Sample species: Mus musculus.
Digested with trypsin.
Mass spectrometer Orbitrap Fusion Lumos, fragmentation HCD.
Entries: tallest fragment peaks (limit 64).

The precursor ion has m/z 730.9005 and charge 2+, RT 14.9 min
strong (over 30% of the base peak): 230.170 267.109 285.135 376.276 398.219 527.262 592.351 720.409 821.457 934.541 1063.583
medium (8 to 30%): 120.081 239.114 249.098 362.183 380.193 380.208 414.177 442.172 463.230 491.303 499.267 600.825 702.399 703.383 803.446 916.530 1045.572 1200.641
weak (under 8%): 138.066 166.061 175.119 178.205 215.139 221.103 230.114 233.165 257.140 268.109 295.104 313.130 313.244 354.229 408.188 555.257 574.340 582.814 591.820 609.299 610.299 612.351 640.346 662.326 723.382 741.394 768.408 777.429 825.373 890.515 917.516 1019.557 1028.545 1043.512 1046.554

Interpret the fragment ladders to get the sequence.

A neutral mass of 1459.786 Da follows from the precursor at m/z 730.9005 with charge 2+.

y series, read from the C-terminus, beginning at water plus a proton (19.018):
y1 376.276: +357.258 = K(+229.16)
y2 491.303: +115.027 = D
y3 592.351: +101.048 = T
y4 720.409: +128.058 = Q
y5 821.457: +101.048 = T
y6 934.541: +113.084 = L/I
y7 1063.583: +129.042 = E
y8 1200.641: +137.058 = H
From the last y ion to the intact peptide (MH+): 260.15 = a gap (could be F + L/I, in either order)

Beginning at a proton (1.007), read the b ions from the N-terminus:
b ion 398.219: +397.212 = an unassigned stretch
b ion 527.262: +129.043 = E
b ion 640.346: +113.084 = L/I
b ion 741.394: +101.048 = T

So far the sequence reads <260.15>HELTQTDK(+229.16), with masses in place of the unread parts. Each L may be isoleucine.

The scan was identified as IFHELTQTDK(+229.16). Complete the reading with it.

260.15 Da is IF, whose residues add up to 260.152.
Peptide mass: 1459.787 Da (calculated).

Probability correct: 0.99
What each peak is:
ion	m/z
y5+	821.457
y6+	934.541
y1+	376.276
b3+	398.219
y7+	1063.583
y3+	592.351
int. HE	267.109
y4+	720.409
b4+	527.262
cleaved tag	230.170
int. FH	285.135
int. FHE	414.177
y2+	491.303
int. HEL-H2O	362.183
int. HE-CO	239.114
y8++	600.825
b3-H2O+	380.208
y7-H2O+	1045.572
y4-NH3+	703.383
int. HE-H2O	249.098
y6-H2O+	916.530
y8+	1200.641
a4+	499.267
int. HEL	380.193
F immonium	120.081
y4-H2O+	702.399
y5-H2O+	803.446
a2+	233.165
b5+	640.346
y8-H2O++	591.820
int. FH-CO	257.140
b6-H2O+	723.382
y3-H2O+	574.340
y6-NH3+	917.516
a5+	612.351
y7-NH3+	1046.554
int. LT	215.139
int. TQ	230.114
b6+	741.394